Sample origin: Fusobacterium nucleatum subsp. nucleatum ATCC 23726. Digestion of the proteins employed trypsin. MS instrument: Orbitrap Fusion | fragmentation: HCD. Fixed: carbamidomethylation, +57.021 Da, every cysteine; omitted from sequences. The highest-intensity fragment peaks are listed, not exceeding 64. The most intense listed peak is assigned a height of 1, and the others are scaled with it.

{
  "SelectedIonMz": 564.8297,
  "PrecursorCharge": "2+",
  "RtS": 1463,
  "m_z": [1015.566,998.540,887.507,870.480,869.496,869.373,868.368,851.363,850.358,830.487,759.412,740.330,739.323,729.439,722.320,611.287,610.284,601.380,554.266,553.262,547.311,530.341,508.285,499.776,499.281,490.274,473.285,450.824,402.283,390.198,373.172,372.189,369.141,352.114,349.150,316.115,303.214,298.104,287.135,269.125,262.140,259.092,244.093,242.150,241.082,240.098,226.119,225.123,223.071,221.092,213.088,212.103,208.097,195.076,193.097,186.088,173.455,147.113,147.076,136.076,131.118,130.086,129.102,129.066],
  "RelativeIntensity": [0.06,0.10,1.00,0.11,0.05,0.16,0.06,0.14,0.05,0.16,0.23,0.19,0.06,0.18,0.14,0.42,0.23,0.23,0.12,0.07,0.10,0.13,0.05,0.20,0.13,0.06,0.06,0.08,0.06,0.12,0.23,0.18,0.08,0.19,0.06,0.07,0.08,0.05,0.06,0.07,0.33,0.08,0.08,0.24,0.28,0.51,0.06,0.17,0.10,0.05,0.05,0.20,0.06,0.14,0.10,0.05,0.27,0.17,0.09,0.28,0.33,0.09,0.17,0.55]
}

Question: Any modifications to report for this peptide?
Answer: The answer is no.

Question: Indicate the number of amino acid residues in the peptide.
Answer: Peptide length = 10 residues.

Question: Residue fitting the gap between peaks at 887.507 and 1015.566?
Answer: A difference of 128.059 is observed; it matches glutamine (Q), residue mass 128.059.

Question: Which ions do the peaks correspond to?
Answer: [(147.113, "y1 +K"), (303.214, "y2 +R"), (402.283, "y3 +V"), (530.341, "y4 +Q"), (601.380, "y5 +A"), (729.439, "y6 +Q"), (830.487, "y7 +T"), (887.507, "y8 +G"), (1015.566, "y9 +Q"), (508.285, "y9^2"), (242.150, "b2 +LQ"), (129.102, "y1-H2O"), (130.086, "y1-NH3"), (869.496, "y8-H2O"), (870.480, "y8-NH3"), (998.540, "y9-NH3"), (499.281, "y9-H2O^2"), (499.776, "y9-NH3^2"), (225.123, "b2-NH3"), (269.125, "internal-QGT-H2O"), (287.135, "internal-QGT")]

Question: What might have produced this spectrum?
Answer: LQGTQAQVRK [confident]

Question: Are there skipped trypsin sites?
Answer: The chain stayed uncut after R9, which makes 1.